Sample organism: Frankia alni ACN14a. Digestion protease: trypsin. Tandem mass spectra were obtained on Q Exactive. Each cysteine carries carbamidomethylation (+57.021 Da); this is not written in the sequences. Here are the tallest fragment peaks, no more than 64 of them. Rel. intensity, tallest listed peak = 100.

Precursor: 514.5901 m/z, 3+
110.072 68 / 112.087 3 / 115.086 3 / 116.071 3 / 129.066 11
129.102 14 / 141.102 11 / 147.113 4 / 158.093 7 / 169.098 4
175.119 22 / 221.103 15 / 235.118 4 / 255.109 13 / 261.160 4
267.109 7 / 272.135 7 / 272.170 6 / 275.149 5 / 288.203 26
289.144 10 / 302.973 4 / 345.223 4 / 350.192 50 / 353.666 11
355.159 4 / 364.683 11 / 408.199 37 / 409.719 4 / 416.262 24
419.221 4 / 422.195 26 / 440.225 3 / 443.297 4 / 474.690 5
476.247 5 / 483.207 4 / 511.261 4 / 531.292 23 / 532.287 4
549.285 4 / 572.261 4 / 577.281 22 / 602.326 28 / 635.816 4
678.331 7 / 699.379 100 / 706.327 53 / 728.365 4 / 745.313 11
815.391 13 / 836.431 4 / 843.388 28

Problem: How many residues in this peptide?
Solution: Peptide length = 14 residues.

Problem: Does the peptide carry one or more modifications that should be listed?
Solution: Modifications to report: none.

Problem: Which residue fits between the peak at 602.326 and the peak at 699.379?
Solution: For a gap of 97.053, the match is proline (P), with residue mass 97.053.

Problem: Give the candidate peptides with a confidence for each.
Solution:
  DRPAHEHPADALGR, 99%

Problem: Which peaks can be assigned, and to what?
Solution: 110.072 imm H; 112.087 imm R-NH3; 141.102 int. PA-CO; 158.093 y1-NH3; 169.098 int. PA; 175.119 y1; 235.118 int. HP; 255.109 b2-NH3; 267.109 int. HE; 272.135 b2; 289.144 b5 2+; 345.223 y3; 350.192 y7 2+; 353.666 b6 2+; 355.159 int. PADA; 409.719 y8-H2O 2+; 416.262 y4; 422.195 b7 2+; 440.225 b4; 476.247 y13 3+; 531.292 y5; 549.285 a5; 572.261 int. PAHEH; 577.281 b5; 602.326 y6; 635.816 y12 2+; 678.331 a6; 699.379 y7; 706.327 b6; 815.391 a7; 836.431 y8; 843.388 b7